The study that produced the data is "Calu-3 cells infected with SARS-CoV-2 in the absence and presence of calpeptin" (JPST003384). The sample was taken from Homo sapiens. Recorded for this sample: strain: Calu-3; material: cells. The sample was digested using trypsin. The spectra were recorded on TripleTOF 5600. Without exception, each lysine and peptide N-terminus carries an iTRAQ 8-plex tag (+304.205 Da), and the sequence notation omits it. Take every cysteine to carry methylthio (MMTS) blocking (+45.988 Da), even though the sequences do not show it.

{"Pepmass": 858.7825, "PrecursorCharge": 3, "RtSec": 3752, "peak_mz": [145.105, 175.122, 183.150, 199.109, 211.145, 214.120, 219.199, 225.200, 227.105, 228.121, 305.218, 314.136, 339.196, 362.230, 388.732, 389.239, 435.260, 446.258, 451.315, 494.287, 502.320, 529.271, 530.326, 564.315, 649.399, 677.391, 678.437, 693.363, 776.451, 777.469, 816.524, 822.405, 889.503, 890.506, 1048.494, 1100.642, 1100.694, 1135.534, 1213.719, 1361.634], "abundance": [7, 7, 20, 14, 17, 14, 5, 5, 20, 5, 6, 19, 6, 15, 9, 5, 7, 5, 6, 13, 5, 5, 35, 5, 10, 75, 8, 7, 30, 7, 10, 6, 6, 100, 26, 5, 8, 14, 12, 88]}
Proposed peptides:
1. GPAFVNPLIPESPEEEELFR	confident
Mods: only the fixed ones; Chemical formula: C111[13C]7H180N27[15N]O36; Share of listed intensity explained: 81%; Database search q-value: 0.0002; From protein: Acyl-coenzyme A thioesterase 9, mitochondrial (ACOT9, Q9Y305); Residues: 212-231; Taxon: Homo sapiens; Observed mass: 2573.326 Da
What each peak is:
  890.51 b6
  1361.63 y11
  677.39 b4
  530.33 b3
  776.45 b5
  1048.49 y8
  183.15 internal PL-28
  227.11 internal PE
  314.14 internal PES
  211.15 internal PL
  362.23 b1
  214.12 internal VN
  199.11 internal PE-28
  1135.53 y9
  1213.72 b9
  649.40 a4
  175.12 y1
  693.36 y5
  822.41 y6
  1100.64 b8
  502.32 a3
  564.32 y4